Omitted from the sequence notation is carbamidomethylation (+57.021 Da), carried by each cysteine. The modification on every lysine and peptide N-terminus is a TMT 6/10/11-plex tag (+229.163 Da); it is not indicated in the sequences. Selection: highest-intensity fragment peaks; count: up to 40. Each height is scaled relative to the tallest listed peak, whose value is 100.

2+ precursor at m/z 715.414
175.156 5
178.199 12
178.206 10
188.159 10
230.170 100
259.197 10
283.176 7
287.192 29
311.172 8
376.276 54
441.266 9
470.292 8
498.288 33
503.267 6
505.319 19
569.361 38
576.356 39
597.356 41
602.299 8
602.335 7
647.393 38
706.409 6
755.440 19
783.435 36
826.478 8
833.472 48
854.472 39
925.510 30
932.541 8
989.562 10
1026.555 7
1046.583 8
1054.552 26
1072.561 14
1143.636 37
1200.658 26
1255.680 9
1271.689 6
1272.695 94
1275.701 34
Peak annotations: tag ion 230.170 | a1 259.197 | b1 287.192 | internal PGGV 311.172 | y1 376.276 | b3 441.266 | a4 470.292 | b4 498.288 | y2 505.319 | a5 569.361 | y3 576.356 | b5 597.356 | y4 647.393 | prec-H2O++ 706.409 | a6 755.440 | b6 783.435 | a7 826.478 | y5 833.472 | b7 854.472 | b8 925.510 | y6 932.541 | y7 989.562 | a9 1026.555 | y8 1046.583 | b9 1054.552 | y9 1143.636
Candidate peptides:
* GPGGVWAAEK - 99%
Chemical formula: C60[13C]8H106N14[15N]2O17; Monoisotopic mass: 1428.8131 Da; Intensity explained: 74%; Cleavages seen: 9 of 9

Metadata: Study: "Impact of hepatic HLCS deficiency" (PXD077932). The sample analysed here came from Mus musculus. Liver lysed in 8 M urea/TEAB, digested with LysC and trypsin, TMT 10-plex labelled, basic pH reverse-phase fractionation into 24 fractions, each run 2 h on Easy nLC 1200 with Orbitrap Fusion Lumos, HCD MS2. Recorded for this sample: run type: fraction series; material: liver; genotype: Hlcs floxed; time: 24 h fasted; tmt mix: eGFP-injected control and iCre-injected Hlcs liver knockout; fraction: 6. Enzyme used for proteolysis: trypsin. Spectra were recorded on Orbitrap Fusion Lumos using HCD fragmentation.